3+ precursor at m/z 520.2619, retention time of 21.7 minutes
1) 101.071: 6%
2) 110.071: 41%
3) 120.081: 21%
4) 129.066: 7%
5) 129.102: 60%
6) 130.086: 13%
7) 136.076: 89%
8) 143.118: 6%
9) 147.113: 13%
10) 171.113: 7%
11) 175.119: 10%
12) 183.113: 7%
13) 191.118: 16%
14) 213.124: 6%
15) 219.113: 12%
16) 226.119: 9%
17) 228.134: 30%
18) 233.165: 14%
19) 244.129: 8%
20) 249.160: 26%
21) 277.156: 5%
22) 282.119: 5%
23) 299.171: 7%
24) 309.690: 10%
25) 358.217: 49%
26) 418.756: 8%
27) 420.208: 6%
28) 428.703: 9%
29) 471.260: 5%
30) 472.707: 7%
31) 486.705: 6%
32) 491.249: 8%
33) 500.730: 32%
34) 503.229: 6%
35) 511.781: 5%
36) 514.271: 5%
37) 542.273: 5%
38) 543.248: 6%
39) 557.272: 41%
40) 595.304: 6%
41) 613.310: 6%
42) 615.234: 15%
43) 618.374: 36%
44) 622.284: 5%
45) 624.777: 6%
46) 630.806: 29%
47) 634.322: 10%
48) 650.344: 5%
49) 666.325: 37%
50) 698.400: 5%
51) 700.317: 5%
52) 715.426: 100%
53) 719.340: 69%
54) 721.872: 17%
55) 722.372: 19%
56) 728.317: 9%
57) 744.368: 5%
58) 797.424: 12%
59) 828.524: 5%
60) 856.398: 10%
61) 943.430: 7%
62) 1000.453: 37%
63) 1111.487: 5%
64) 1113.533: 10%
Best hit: AGVAFIGSHPMAGSEK
P(correct): 99%
Modifications: none; Molecular formula: C68H107N19O21S; Precursor mass error: +1.9 ppm; Matched intensity: 50%; Cleavages seen: 13 of 15; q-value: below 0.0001; Protein match: Prephenate dehydrogenase (Amuc_0337, B2UMX0); Residues the ladder does not order: G13-E15
Interpreted peaks: [(101.071, "a2"), (110.071, "immonium H"), (120.081, "immonium F"), (129.066, "b2"), (129.102, "y1-H2O"), (130.086, "y1-NH3"), (143.118, "VA-CO internal"), (147.113, "y1"), (171.113, "VA internal"), (191.118, "AF-CO internal"), (219.113, "AF internal"), (228.134, "b3"), (282.119, "GSH internal"), (299.171, "b4"), (420.208, "y4"), (428.703, "y8^2+"), (491.249, "y5"), (500.730, "y10^2+"), (557.272, "y11^2+"), (622.284, "y6"), (630.806, "y12^2+"), (666.325, "y13^2+"), (719.340, "y7"), (744.368, "y15^2+"), (856.398, "y8"), (943.430, "y9"), (1000.453, "y10"), (1113.533, "y11")]
Probably mixed in: YLDKNPGGYCHIPPAKFR/4 at m/z 519.77, with y1 175.119, b2 277.156, y5 618.374, b5 634.322, y6 715.426, b10 1111.487

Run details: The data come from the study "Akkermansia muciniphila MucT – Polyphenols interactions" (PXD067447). This sample is of Akkermansia muciniphila ATCC BAA-835 origin. Experimental condition: strain: MucT (ATCC BAA-835); material: cells; medium: basal medium; treatment: vehicle control; time: 21 h. Enzyme used for proteolysis: trypsin. The spectra come from Orbitrap Exploris 480, and fragmentation was by HCD.